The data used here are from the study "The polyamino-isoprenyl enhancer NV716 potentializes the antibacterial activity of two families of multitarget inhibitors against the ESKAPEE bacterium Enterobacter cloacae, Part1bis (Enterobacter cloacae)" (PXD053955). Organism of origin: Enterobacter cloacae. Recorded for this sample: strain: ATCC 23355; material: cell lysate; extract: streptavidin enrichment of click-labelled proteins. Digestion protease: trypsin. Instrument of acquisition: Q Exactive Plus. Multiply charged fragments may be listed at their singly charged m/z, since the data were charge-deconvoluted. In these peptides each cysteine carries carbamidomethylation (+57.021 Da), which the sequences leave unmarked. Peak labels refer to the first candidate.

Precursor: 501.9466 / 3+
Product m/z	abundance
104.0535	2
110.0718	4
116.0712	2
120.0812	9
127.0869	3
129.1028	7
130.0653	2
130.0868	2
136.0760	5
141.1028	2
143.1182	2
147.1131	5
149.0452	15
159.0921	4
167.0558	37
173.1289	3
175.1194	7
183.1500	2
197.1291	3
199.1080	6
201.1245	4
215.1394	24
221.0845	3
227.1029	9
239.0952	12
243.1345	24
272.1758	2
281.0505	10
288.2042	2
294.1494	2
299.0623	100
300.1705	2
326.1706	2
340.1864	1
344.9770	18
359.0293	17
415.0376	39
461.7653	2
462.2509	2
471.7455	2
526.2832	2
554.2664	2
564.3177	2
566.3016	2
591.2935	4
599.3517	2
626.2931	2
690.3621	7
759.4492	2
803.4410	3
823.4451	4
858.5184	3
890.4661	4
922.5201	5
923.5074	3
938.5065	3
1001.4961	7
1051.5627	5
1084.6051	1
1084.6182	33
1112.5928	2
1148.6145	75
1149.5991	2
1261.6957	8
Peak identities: 147.1131 = y1; 294.1494 = y2; 554.2664 = y4; 823.4451 = y6; 922.5201 = y7; 461.7653 = y7(2+); 1051.5627 = y8; 526.2832 = y8(2+); 1148.6145 = y9; 1261.6957 = y10; 243.1345 = b2; 129.1028 = y1-18; 130.0868 = y1-17; 759.4492 = y6-64; 858.5184 = y7-64; 1084.6182 = y9-64; 566.3016 = y9-17(2+); 215.1394 = a2; 326.1706 = int(PEV); 340.1864 = int(EIP); 104.0535 = imm(M); 136.0760 = imm(Y)
First choice: IEIPEVLRPYM[+15.9949]K 99%
Modified residues: oxidation on M11 | Elemental formula: C69H114N16O19S | Calculated mass: 1502.8167 Da | Intensity explained: 37% | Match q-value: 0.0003 | Neutral mass: 1502.818 Da